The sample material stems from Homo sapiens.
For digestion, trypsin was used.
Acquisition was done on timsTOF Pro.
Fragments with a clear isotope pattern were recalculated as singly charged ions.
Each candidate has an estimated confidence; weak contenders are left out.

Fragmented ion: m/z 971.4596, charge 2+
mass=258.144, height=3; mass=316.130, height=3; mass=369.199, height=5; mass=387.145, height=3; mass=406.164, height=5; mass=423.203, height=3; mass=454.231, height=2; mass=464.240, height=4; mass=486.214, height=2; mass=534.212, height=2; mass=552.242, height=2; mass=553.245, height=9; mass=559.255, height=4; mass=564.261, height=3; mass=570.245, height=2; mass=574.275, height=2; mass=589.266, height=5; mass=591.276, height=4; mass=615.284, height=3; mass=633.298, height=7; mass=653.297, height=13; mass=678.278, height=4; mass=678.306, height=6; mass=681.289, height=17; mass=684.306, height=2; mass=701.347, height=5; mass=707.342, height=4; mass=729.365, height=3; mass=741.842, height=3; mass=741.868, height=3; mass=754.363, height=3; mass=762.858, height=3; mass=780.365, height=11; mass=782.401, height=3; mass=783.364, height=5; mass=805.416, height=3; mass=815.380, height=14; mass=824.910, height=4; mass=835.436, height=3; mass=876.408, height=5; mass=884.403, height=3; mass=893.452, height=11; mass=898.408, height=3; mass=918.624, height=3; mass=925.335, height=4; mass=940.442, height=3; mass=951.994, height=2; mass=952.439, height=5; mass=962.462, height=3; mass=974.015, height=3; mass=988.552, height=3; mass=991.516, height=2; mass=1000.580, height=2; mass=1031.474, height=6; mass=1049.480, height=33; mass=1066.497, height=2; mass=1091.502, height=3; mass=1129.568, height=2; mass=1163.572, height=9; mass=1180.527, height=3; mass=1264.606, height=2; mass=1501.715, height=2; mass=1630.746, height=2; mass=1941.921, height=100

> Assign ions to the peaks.
258.144,y2-H2O
423.203,b3
552.242,b4
591.276,y4
653.297,a5
678.306,y5
681.289,b5
780.365,b6
815.380,y6
876.408,b7-NH3
893.452,b7
898.408,b14^2
952.439,y7
962.462,p-H2O^2
1031.474,y8-H2O
1049.480,y8
1264.606,b10
1501.715,y12-H2O
1630.746,y13-NH3
1941.921,p

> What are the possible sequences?
FFQEEVIPHHSEWEK (secure)

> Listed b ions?
b3, b4, b5, b6, b7, b10 and b14.